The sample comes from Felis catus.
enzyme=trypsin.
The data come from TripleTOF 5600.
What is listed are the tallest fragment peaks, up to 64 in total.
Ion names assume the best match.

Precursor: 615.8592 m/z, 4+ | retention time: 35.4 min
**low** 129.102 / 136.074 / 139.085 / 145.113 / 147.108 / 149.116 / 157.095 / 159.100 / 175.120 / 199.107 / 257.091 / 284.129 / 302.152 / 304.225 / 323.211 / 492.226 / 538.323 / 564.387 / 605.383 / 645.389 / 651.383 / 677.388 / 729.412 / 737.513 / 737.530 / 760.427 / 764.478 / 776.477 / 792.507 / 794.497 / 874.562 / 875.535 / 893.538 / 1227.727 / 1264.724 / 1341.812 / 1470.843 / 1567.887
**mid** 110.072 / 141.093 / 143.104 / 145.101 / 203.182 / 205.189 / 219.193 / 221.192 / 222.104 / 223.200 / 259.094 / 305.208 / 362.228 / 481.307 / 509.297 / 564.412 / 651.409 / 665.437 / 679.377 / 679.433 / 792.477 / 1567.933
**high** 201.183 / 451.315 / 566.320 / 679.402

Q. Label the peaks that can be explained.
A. y(1) (451.315), y(2) (564.412), y(3) (665.437), y(4) (794.497), y(6) (1341.812), y(7) (1470.843), y(8) (1567.933), y(12)^3+ (651.383), b(1) (362.228), b(2) (509.297), b(3) (566.320), b(4) (679.402), b(5) (792.507), b(6) (893.538), y(4)-H2O (776.477), y(5)-NH3^2+ (605.383), b(6)-H2O (875.535), a(2) (481.307), a(3) (538.323), a(4) (651.409), internal TP (199.107), cleaved tag (305.208)

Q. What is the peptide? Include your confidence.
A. (itraq8)-GFGLLTPEDK(itraq8)ETLK(itraq8)
Certainty: near certain
Other contenders: none found

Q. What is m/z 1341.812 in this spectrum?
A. The ion observed at m/z 1341.812 is y(6). It represents the last 6 residues (DKETLK), charge 1+.

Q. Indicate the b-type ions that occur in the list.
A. b1, b2, b3, b4, b5 and b6.

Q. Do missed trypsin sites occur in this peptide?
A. The peptide has 1, after K10.